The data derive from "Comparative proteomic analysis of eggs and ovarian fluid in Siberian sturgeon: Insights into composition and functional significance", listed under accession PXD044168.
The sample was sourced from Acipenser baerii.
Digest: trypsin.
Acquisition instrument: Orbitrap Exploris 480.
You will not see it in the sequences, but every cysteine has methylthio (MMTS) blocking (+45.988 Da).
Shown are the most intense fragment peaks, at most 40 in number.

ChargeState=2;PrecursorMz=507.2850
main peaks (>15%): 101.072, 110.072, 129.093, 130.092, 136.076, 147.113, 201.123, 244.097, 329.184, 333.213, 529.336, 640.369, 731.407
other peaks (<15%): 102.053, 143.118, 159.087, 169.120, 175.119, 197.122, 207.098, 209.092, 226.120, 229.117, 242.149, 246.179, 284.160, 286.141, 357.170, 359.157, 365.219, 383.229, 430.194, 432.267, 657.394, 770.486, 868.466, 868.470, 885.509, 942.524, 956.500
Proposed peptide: AGDLQPVSVK
Posterior probability: 99%
Mods: none
Elemental formula: C44H76N12O15
Calculated mass: 1012.5553 Da
Mass error: +0.1 ppm
Bonds covered: 8 of 9
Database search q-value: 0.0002
Precursor neutral mass: 1012.555 Da
Stretches of unproven order: P6-V7
Ions assigned: 101.072: a2 | 147.113: y1 | 201.123: internal DL-CO | 226.120: internal QP | 229.117: internal DL | 242.149: internal LQ | 244.097: b3 | 246.179: y2 | 284.160: internal PVS | 286.141: internal GDL | 329.184: a4 | 333.213: y3 | 357.170: b4 | 383.229: internal PVSV | 529.336: y5 | 640.369: y6-NH3 | 657.394: y6 | 770.486: y7 | 868.470: y8-NH3 | 885.509: y8 | 942.524: y9